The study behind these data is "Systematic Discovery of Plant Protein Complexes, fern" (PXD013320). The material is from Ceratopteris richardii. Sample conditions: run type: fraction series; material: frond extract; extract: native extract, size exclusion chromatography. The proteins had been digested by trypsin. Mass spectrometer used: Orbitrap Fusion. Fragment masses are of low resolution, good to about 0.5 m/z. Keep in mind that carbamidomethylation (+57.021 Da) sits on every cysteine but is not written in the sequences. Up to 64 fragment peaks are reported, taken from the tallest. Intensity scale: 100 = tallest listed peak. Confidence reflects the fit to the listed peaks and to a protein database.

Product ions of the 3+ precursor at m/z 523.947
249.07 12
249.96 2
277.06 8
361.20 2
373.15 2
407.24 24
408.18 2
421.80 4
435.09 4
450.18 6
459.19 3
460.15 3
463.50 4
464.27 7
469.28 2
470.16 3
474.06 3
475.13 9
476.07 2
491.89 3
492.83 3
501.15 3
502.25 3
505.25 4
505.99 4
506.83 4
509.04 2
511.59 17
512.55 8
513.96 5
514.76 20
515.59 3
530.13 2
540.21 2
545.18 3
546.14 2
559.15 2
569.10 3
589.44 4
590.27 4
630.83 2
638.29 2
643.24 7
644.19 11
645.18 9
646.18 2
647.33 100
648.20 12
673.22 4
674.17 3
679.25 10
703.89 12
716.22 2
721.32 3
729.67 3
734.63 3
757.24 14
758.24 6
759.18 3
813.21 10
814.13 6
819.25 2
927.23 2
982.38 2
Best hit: YLDVEHGILATNPK (99%)
Molecular formula: C71H112N18O22 | Share of listed intensity explained: 48% | Bond coverage: 7 of 13 | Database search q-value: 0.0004 | Measured neutral mass: 1568.819 Da
Marked peaks:
a2	249.07
b2	277.06
y8 2+	407.24
y4	459.19
b9-H2O 2+	511.59
y5	530.13
y10 2+	540.21
y6	643.24
y12 2+	647.33
y13 2+	703.89
b6	757.24
b6 13C	758.24